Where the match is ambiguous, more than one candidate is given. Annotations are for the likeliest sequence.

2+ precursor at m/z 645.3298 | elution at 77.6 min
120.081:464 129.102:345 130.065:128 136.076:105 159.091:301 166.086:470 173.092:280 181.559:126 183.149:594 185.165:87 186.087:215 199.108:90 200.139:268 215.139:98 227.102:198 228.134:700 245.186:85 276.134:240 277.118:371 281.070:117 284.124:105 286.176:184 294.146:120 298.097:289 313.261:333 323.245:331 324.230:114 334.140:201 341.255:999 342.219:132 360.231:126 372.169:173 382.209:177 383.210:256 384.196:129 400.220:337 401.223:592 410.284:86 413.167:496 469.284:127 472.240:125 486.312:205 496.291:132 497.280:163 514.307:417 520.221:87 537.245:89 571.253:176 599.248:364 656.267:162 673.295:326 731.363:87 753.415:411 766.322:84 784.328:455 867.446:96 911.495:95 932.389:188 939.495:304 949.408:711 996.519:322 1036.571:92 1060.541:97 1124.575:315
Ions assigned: y1 = 166.086; y2 = 294.146; y4 = 537.245; y8 = 949.408; b3 = 341.255; b7 = 753.415; b8 = 939.495; b9 = 996.519; b10 = 1124.575; y2-H2O = 276.134; y2-NH3 = 277.118; y3-NH3 = 334.140; y4-NH3 = 520.221; y8-NH3 = 932.389; b3-H2O = 323.245; b3-NH3 = 324.230; a3 = 313.261; a8 = 911.495; int PEG = 284.124; int WGQ = 372.169; int PEGE = 413.167; int PEGEW = 599.248; int PEGEWG = 656.267; immonium F = 120.081; immonium W = 159.091
Proposed peptides:
#1 KIVPEGEWGQF, probability 99%
Chemical formula: C61H88N14O17 | Precursor mass error: -0.1 ppm | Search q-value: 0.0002 | Protein: RNA cytosine C(5)-methyltransferase NSUN2 (NSUN2, Q08J23) | Taxon: Homo sapiens | Observed mass: 1288.645 Da | Order taken from the database: K1-V3, P4-E7

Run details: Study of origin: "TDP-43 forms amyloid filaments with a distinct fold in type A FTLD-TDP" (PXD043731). Sample origin: Homo sapiens. The proteins underwent chymotrypsin digestion. Acquisition: HCD on Orbitrap Eclipse.